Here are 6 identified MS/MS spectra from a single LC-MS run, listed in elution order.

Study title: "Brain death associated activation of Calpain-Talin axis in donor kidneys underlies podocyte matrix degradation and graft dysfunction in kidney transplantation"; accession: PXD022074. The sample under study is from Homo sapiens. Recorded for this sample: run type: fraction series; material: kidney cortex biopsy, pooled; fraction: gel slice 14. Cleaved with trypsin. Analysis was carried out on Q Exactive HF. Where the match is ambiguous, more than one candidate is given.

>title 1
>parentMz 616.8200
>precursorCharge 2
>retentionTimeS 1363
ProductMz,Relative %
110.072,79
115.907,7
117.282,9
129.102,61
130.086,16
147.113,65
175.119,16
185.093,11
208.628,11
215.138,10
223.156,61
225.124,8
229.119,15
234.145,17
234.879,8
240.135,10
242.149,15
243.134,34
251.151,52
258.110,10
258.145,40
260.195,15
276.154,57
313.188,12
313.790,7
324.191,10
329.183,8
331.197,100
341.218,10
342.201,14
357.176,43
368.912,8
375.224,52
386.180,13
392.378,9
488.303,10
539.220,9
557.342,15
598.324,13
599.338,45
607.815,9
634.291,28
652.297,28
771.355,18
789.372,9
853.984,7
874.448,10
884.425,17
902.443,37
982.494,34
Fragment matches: immonium H at 110.072, y1-H2O at 129.102, y1-NH3 at 130.086, y1 at 147.113, PS internal at 185.093, TI internal at 215.138, a2 at 223.156, y2 at 234.145, b2 at 251.151, y3-H2O at 313.188, y3 at 331.197, b8-H2O++ at 386.180, precursor-H2O++ at 607.815, b8-H2O at 771.355, b8 at 789.372, a9 at 874.448, b9-H2O at 884.425, b9 at 902.443, y10 at 982.494
Call: HLGGHEGTIPSK - very likely
Bonds covered: 5 of 11
Residues the ladder does not order: H1-L2, G3-T8

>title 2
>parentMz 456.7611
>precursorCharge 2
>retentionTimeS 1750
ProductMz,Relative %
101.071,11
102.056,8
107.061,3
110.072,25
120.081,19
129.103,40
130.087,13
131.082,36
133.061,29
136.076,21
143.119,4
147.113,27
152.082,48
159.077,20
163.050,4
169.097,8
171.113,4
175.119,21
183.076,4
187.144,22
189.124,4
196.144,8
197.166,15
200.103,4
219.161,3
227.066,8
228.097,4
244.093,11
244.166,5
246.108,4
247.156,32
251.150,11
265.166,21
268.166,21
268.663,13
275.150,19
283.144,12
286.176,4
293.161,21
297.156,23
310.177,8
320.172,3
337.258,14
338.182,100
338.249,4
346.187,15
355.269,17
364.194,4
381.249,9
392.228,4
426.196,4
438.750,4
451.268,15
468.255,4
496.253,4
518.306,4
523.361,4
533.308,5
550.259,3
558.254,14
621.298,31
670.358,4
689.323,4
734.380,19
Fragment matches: immonium Q at 101.071, immonium E at 102.056, y1 at 133.061, y2-H2O at 244.093, b3-H2O at 337.258, b3-NH3 at 338.249, b3 at 355.269, b5 at 523.361, y5 at 558.254
Call: KLLPAQEN - very likely
Bonds covered: 3 of 7
Residues the ladder does not order: K1-L3, P4-A5, Q6-E7

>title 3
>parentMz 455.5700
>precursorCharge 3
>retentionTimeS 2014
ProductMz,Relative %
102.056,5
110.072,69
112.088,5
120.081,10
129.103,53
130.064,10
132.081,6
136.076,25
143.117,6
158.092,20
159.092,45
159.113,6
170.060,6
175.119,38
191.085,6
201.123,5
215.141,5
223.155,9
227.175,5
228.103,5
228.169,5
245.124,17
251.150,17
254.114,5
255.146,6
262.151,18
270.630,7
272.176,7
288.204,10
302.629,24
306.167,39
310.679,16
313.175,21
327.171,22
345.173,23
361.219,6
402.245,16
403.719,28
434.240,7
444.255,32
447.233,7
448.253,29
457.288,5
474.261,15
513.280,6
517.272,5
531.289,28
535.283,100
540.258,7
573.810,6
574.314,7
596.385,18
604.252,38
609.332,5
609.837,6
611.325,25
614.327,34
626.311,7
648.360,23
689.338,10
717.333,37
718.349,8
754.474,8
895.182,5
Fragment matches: immonium R-NH3 at 112.088, y1-NH3 at 158.092, y1 at 175.119, a2 at 191.085, y2-NH3 at 245.124, y2 at 262.151, b5++ at 302.629, y3 at 361.219, precursor-CH4SO+++ at 434.240, y4 at 448.253, y5-H2O at 517.272, y5 at 535.283, y10++ at 573.810, y10++ isotope at 574.314, b5 at 604.252, y11++ at 609.332, y11++ isotope at 609.837, y6 at 648.360, a6 at 689.338, b6 at 717.333
Call: M[Oxidation]ANRDLLSSVSR - near certain
Bonds covered: 9 of 11
Residues the ladder does not order: N3-D5

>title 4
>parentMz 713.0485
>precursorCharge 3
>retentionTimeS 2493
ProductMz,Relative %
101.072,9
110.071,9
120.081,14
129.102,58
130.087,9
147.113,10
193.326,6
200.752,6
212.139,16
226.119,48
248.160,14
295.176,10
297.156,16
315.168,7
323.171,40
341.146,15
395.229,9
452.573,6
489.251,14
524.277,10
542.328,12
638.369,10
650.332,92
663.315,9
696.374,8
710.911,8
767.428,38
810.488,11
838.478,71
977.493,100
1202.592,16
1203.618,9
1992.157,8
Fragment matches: immonium Q at 101.072, immonium F at 120.081, y1-H2O at 129.102, y1-NH3 at 130.087, y1 at 147.113, PQ internal at 226.119, y2 at 248.160, APAG internal at 297.156, ATAA internal at 315.168, PPQ internal at 323.171, PQD internal at 341.146, y3 at 395.229, y8++ at 489.251, y4 at 524.277, b6 at 542.328, y11++ at 650.332, a10 at 810.488, b10 at 838.478, y8 at 977.493, y10 at 1202.592
Call: VKATAAPAGAPPQPQDLEFTK - very likely
Bonds covered: 8 of 20
Residues the ladder does not order: V1-A6, P7-A10, P12-Q13, P14-L17

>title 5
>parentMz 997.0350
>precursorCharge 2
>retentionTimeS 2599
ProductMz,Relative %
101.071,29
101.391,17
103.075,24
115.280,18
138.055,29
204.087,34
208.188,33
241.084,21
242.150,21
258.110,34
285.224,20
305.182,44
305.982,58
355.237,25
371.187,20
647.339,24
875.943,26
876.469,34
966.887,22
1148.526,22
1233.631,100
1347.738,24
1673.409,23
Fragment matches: immonium Q at 101.071, y3 at 305.182, b3 at 355.237, b5 at 647.339, y8 at 876.469, y11 at 1233.631
Call: ILQEYITQQSNKLETGK - very likely
Bonds covered: 5 of 16
Residues the ladder does not order: I1-Q3, E4-Y5, T7-Q9, S10-E14, T15-K17

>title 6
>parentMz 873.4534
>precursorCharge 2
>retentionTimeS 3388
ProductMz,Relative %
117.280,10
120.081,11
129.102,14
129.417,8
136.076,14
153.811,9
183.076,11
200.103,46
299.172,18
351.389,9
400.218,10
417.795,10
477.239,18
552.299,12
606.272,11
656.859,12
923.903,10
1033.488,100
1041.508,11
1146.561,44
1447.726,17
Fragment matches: b2-NH3 at 183.076, b2 at 200.103, b3 at 299.172, b4 at 400.218, y4 at 477.239, y5 at 606.272, y9 at 1033.488, y10 at 1146.561, y13 at 1447.726
Call: AQVTSLLGELQESQSR - very likely
Bonds covered: 7 of 15
Residues the ladder does not order: A1-Q2, S5-L6, G8-Q11, S13-R16